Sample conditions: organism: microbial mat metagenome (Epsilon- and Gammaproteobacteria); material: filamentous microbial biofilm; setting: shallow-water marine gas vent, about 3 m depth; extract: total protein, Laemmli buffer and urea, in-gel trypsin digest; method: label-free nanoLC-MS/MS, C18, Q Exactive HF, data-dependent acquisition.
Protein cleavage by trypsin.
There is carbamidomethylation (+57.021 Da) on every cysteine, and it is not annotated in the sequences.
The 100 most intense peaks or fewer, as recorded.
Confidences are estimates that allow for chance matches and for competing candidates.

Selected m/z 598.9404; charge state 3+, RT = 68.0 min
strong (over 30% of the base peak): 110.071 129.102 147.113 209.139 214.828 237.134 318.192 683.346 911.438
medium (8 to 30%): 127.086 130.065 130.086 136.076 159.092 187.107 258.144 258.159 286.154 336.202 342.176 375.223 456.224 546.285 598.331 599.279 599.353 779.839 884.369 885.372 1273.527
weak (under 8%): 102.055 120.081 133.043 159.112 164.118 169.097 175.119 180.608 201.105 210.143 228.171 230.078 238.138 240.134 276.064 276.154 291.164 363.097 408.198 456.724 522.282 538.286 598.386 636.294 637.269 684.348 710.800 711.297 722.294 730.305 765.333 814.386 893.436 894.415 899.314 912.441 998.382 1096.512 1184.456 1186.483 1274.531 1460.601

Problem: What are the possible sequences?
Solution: HVVWSCDPMHGNVEK
Certainty: very strong

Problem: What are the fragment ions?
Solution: 147.113 y1, 276.154 y2, 375.223 y3, 546.285 y5, 683.346 y6, 342.176 y6++, 814.386 y7, 911.438 y8, 456.224 y8++, 1186.483 y10, 1273.527 y11, 637.269 y11++, 730.305 y12++, 779.839 y13++, 237.134 b2, 336.202 b3, 522.282 b4, 884.369 b7, 710.800 b12++, 129.102 y1-H2O, 130.086 y1-NH3, 258.144 y2-H2O, 893.436 y8-H2O, 894.415 y8-NH3, 318.192 b3-H2O, 209.139 a2, 258.159 VW-CO internal, 276.064 CD internal, 286.154 VW internal, 363.097 SCD internal, 408.198 HGNV internal, 636.294 PMHGNV internal, 102.055 E immonium, 110.071 H immonium, 133.043 C(cam) immonium, 159.092 W immonium, 210.143 a2 iso1, 238.138 b2 iso1, 456.724 y8++ iso1, 684.348 y6 iso1, 711.297 b12++ iso1, 885.372 b7 iso1, 912.441 y8 iso1, 1274.531 y11 iso1

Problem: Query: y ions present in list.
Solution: y1, y2, y3, y5, y6, y7, y8, y10, y11, y12 and y13.